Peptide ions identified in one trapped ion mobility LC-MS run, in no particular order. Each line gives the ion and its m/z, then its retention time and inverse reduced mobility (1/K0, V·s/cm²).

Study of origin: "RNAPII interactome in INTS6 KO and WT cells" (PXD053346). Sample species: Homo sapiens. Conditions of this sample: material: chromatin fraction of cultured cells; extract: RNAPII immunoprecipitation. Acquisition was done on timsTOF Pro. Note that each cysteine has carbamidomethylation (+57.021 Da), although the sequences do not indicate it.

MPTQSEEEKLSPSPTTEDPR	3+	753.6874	15.4	0.897
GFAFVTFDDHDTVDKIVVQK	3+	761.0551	31.7	0.973
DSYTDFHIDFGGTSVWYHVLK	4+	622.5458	39.8	0.897
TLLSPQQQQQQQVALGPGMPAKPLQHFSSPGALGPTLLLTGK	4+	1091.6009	36.5	1.034
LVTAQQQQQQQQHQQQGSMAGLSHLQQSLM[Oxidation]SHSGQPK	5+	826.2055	20.7	1.006
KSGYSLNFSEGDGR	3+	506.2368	17.6	0.815
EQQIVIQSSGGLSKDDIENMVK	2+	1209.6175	27.9	1.303
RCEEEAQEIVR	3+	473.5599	11.0	0.754
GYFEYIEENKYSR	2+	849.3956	24.2	1.058
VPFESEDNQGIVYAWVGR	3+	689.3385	36.2	0.928
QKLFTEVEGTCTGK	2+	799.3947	16.6	1.012
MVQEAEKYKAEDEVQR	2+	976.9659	11.5	1.130
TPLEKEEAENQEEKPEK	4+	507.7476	8.6	0.801
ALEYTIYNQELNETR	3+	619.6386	26.8	0.872
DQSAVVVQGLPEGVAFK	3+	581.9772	32.4	0.858
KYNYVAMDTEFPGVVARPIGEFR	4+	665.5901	31.5	0.940